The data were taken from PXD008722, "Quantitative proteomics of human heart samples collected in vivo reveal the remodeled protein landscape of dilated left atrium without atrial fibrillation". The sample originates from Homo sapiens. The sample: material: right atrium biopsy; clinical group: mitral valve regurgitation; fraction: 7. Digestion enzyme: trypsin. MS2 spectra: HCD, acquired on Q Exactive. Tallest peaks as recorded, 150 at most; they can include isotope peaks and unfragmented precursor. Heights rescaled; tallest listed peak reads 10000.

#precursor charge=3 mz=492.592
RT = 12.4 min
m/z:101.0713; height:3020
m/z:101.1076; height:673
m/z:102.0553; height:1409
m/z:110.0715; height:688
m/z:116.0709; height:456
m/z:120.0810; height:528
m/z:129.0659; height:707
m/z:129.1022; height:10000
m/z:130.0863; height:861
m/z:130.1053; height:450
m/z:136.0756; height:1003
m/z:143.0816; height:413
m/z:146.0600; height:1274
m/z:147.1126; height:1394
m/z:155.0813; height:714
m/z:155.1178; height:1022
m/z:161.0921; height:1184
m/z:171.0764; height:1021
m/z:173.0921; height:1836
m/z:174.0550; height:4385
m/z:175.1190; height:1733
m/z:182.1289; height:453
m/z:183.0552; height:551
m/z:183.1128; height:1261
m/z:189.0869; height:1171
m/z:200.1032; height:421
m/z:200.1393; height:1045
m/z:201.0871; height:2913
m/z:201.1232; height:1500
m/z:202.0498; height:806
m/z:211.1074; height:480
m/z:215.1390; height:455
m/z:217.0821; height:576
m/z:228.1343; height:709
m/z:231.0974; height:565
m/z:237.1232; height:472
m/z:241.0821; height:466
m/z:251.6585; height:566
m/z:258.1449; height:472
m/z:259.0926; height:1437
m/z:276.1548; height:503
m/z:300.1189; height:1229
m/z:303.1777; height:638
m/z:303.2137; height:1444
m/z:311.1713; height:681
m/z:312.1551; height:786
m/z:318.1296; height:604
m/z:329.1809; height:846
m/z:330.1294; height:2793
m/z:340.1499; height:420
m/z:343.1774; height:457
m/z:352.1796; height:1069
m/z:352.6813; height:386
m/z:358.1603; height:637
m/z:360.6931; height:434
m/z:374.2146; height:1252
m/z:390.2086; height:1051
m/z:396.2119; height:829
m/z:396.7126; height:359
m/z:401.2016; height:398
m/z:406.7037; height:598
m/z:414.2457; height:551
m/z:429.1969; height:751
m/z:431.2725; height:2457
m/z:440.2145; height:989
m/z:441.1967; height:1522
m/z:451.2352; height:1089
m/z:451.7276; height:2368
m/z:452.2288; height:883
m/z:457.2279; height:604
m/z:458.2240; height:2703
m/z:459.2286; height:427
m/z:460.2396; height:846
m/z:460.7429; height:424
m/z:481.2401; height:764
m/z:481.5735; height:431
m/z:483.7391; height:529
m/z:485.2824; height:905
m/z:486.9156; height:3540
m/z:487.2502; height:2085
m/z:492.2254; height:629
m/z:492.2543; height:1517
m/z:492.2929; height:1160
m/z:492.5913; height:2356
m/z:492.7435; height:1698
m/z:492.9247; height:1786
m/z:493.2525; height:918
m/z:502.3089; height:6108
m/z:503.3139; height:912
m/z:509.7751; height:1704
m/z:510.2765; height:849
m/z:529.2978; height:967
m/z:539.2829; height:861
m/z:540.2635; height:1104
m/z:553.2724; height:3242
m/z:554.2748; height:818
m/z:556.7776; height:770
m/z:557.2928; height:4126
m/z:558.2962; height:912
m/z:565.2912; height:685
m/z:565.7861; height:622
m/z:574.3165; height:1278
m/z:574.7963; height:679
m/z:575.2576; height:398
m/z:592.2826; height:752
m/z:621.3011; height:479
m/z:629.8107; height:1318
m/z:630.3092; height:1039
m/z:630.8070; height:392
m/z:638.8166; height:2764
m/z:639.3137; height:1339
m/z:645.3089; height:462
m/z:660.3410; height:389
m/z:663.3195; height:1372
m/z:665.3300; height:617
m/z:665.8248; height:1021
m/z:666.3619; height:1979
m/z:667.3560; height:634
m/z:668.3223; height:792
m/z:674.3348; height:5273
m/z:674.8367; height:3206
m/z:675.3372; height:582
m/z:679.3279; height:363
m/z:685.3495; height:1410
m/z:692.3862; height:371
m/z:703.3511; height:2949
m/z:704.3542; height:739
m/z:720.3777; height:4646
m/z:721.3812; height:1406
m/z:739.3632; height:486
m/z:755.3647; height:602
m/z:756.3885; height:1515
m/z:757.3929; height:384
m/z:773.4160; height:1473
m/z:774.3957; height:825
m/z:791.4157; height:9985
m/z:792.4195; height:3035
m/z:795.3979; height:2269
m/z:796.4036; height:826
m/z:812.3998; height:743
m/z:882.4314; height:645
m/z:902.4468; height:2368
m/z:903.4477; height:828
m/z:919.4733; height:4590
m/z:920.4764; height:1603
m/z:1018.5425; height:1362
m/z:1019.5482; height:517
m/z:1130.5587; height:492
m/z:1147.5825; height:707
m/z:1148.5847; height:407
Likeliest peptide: KAEEVQAW(diox)AQRK, probability 90%
Formula: C63H102N20O21
Calculated mass: 1474.7528 Da
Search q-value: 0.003
Taxon: Homo sapiens
Precursor neutral mass: 1474.754 Da
Residues the ladder does not order: none
Identified fragments: y1+ = 147.1126; y2+ = 303.2137; y3+ = 431.2725; y4+ = 502.3089; y4++ = 251.6585; y5+ = 720.3777; y5++ = 360.6931; y6+ = 791.4157; y6++ = 396.2119; y7+ = 919.4733; y7++ = 460.2396; y8+ = 1018.5425; y8++ = 509.7751; y9+ = 1147.5825; y10++ = 638.8166; y11++ = 674.3348; b2+ = 200.1393; b3+ = 329.1809; b4+ = 458.2240; b5+ = 557.2928; b6+ = 685.3495; b6++ = 343.1774; b7+ = 756.3885; b11++ = 665.3300; y1-H2O+ = 129.1022; y1-NH3+ = 130.0863; y3-NH3+ = 414.2457; y4-NH3+ = 485.2824; y5-NH3+ = 703.3511; y5-NH3++ = 352.1796; y6-NH3+ = 774.3957; y7-NH3+ = 902.4468; y7-NH3++ = 451.7276; y9-NH3+ = 1130.5587; y9-H2O++ = 565.2912; y9-NH3++ = 565.7861; y10-H2O++ = 629.8107; y11-NH3++ = 665.8248; b2-H2O+ = 182.1289; b2-NH3+ = 183.1128; b3-H2O+ = 311.1713; b3-NH3+ = 312.1551; b4-H2O+ = 440.2145; b4-NH3+ = 441.1967; b5-H2O+ = 539.2829; b5-NH3+ = 540.2635; b6-NH3+ = 668.3223; b7-NH3+ = 739.3632; a1+ = 101.1076; a5+ = 529.2978; parent-NH3+++ = 486.9156; parent+++ = 492.5913; int. AE-CO = 173.0921; int. QA = 200.1032; int. AE = 201.0871; int. VQ = 228.1343; int. EE-CO = 231.0974; int. EE-H2O = 241.0821; int. EE = 259.0926; int. AEE = 330.1294; int. EEV-H2O = 340.1499; int. EEV = 358.1603; int. AEEV = 429.1969; imm. Q = 101.0713; imm. E = 102.0553; y1-H2O+ M+1 = 130.1053; y5-NH3++ M+1 = 352.6813; y6++ M+1 = 396.7126; y7-NH3++ M+1 = 452.2288; b4+ M+1 = 459.2286; y7++ M+1 = 460.7429; parent-NH3+++ M+1 = 487.2502; parent+++ M+1 = 492.9247; y4+ M+1 = 503.3139; y8++ M+1 = 510.2765; b5+ M+1 = 558.2962; y10-H2O++ M+1 = 630.3092; y10-H2O++ M+2 = 630.8070; y10++ M+1 = 639.3137; y11++ M+1 = 674.8367; y11++ M+2 = 675.3372; y5-NH3+ M+1 = 704.3542; y5+ M+1 = 721.3812; b7+ M+1 = 757.3929; y6+ M+1 = 792.4195; y7-NH3+ M+1 = 903.4477; y7+ M+1 = 920.4764; y8+ M+1 = 1019.5482; y9+ M+1 = 1148.5847